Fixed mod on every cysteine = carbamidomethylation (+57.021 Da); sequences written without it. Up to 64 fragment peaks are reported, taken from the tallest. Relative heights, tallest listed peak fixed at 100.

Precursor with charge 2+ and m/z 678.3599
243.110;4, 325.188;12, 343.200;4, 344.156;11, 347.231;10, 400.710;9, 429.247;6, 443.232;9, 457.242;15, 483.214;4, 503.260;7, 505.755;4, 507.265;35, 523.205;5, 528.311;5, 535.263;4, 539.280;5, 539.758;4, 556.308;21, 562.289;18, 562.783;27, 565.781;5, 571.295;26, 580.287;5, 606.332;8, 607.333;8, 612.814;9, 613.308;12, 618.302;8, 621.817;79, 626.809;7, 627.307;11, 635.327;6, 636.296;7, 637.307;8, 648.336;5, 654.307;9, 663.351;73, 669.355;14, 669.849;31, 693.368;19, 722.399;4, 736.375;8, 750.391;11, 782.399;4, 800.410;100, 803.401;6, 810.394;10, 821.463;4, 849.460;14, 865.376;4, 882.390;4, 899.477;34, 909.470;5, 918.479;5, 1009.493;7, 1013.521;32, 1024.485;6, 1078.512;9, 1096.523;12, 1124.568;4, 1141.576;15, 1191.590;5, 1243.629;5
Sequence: LTQNVHGVCSIK
Reliability: 50%
Not ruled out: LTQNVHGVCSLK (prob. 50%)
Measured neutral mass: 1354.705 Da
Marked peaks (best match): internal QN = 243.11; b3-H2O = 325.19; b3 = 343.20; internal TQN = 344.16; y3 = 347.23; y7++ = 400.71; a4 = 429.25; b4 = 457.24; y4 = 507.27; b5-NH3 = 539.28; b10-H2O++ = 539.76; b5 = 556.31; y10-H2O++ = 562.29; y10-NH3++ = 562.78; y10++ = 571.30; y5 = 606.33; y11-H2O++ = 612.81; y11-NH3++ = 613.31; y11++ = 621.82; y6 = 663.35; p-H2O++ = 669.36; p-NH3++ = 669.85; b6 = 693.37; a7 = 722.40; b7 = 750.39; y7-H2O = 782.40; y7 = 800.41; a8 = 821.46; b8 = 849.46; y8 = 899.48; b9 = 1009.49; y9 = 1013.52; b10-H2O = 1078.51; b10 = 1096.52; y10-NH3 = 1124.57; y10 = 1141.58; b11-H2O = 1191.59

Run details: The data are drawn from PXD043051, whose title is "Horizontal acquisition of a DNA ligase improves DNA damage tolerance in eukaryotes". The biological source of the sample is Adineta vaga. Sample conditions: material: whole animal soluble protein extract. The protease used was trypsin. The data come from timsTOF Pro.